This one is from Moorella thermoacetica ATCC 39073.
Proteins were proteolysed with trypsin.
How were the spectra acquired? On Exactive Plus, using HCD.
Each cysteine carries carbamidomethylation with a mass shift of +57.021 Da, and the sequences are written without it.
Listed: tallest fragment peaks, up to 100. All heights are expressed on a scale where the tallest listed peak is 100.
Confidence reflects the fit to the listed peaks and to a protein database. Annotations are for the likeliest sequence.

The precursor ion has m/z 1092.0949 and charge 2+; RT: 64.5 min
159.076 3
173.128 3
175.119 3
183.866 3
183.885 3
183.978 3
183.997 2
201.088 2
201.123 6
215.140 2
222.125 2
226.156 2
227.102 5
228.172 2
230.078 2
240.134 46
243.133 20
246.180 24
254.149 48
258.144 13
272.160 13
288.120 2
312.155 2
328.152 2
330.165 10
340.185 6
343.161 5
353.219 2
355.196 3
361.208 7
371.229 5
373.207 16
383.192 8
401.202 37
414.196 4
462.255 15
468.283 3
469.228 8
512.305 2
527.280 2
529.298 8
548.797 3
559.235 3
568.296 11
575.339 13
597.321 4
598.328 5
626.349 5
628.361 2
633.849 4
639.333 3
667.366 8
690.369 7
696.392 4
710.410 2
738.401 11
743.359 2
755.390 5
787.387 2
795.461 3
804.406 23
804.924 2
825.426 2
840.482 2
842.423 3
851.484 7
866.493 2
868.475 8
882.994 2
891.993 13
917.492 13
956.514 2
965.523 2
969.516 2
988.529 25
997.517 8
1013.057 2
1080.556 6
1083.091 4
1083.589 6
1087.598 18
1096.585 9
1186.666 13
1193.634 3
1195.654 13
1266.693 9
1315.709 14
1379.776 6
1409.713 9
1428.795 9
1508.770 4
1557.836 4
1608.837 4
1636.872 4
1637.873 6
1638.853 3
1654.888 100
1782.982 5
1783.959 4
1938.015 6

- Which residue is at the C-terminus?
  That is lysine (K).

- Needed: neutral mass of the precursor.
  The expression (m/z − 1.00728) × 2 evaluates to 2182.175 Da.

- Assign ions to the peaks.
  246.18 y2 +VK
361.21 y3 +D
462.26 y4 +T
575.34 y5 +I
690.37 y6 +D
804.41 y7 +N
917.49 y8 +I
988.53 y9 +A
1087.60 y10 +V
1186.67 y11 +V
1315.71 y12 +E
1428.80 y13 +L
1557.84 y14 +E
1654.89 y15 +P
1782.98 y16 +K
891.99 y16^2
956.51 y17^2 +E
1013.06 y18^2 +L
159.08 b2 +AS
272.16 b3 +L
401.20 b4 +E
529.30 b5 +K
626.35 b6 +P
755.39 b7 +E
868.48 b8 +L
997.52 b9 +E
1096.59 b10 +V
548.80 b10^2
1195.65 b11 +V
598.33 b11^2
1266.69 b12 +A
633.85 b12^2
1379.78 b13 +I
1608.84 b15 +ND
804.92 b15^2
1938.02 b18 +ITD
228.17 y2-H2O
787.39 y7-NH3
1636.87 y15-H2O
1637.87 y15-NH3
882.99 y16-H2O^2
254.15 b3-H2O
383.19 b4-H2O
738.40 b14-H2O^2
373.21 a4
840.48 a8
1083.09 parent-H2O^2
173.13 int. SL-CO
201.12 int. SL
215.14 int. IT
226.16 int. KP
227.10 int. PE
230.08 int. ND
240.13 int. EK-H2O
243.13 int. LE
258.14 int. EK
312.16 int. SLE-H2O
330.17 int. SLE
340.19 int. PEL
343.16 int. IND
353.22 int. LEK-H2O
355.20 int. EKP
371.23 int. LEK
414.20 int. AIND
468.28 int. LEKP
469.23 int. PELE
568.30 int. PELEV
667.37 int. PELEVV
1083.59 parent-H2O^2 iso1

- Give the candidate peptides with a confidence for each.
  ASLEKPELEVVAINDITDVK
Probability correct: 99%

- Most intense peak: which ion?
  m/z 1654.888: y15, the last 15 residues (PELEVVAINDITDVK), charge 1+.

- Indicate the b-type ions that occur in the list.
  b2, b3, b4, b5, b6, b7, b8, b9, b10, b11, b12, b13, b15 and b18.